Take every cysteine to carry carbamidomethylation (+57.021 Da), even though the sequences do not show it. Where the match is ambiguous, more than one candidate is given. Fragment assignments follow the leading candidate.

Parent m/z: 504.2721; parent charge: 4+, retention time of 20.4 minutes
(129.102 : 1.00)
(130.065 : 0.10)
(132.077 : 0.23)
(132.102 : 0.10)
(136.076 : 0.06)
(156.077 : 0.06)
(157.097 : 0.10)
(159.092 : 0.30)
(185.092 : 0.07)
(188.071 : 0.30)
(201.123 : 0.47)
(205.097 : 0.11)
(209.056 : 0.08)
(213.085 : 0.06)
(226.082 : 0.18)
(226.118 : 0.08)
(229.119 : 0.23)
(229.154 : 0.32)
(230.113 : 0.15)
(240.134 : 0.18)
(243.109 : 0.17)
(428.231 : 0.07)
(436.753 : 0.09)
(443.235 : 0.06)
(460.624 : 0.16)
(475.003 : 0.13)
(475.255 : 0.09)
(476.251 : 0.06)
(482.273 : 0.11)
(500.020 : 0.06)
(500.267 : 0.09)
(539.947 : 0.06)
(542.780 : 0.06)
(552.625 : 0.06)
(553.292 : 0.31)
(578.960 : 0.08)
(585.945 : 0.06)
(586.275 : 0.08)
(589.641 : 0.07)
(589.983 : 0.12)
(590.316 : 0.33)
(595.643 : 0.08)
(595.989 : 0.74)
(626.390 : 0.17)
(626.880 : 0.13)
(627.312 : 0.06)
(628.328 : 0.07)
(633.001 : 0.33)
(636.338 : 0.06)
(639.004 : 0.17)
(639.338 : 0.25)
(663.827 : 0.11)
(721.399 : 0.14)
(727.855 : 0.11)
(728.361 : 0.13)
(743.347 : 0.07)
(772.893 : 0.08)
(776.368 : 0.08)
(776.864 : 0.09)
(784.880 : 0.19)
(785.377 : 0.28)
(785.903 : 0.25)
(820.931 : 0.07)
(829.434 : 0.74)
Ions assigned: 132.102 = y1, 201.123 = a2, 229.119 = b2, 436.753 = y7 2+, 500.020 = prec-NH3 4+, 500.267 = prec-NH3 4+ isotope, 553.292 = y14 3+, 595.989 = y15 3+, 627.312 = b11-H2O 2+, 628.328 = b16 3+, 636.338 = y10 2+, 639.004 = y16 3+, 639.338 = y16 3+ isotope, 721.399 = y12 2+, 829.434 = y14 2+
Possible identities: {"VEKSEAVRQDEQQRKAL": "90%"}
Molecular formula: C83H144N28O30
Precursor error: -0.5 ppm
Bonds covered: 7 of 16
Species: Homo sapiens
Neutral mass: 2013.059 Da
Order not shown by the fragments: S4-E5, A6-V7, R8-D10, E11-A16

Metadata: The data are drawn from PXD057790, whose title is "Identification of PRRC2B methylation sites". Sample from Homo sapiens. The sample: strain: HEK 293T; extract: chymotrypsin digest. Enzyme used for proteolysis: chymotrypsin. Spectra were acquired by HCD fragmentation; the instrument was Q Exactive.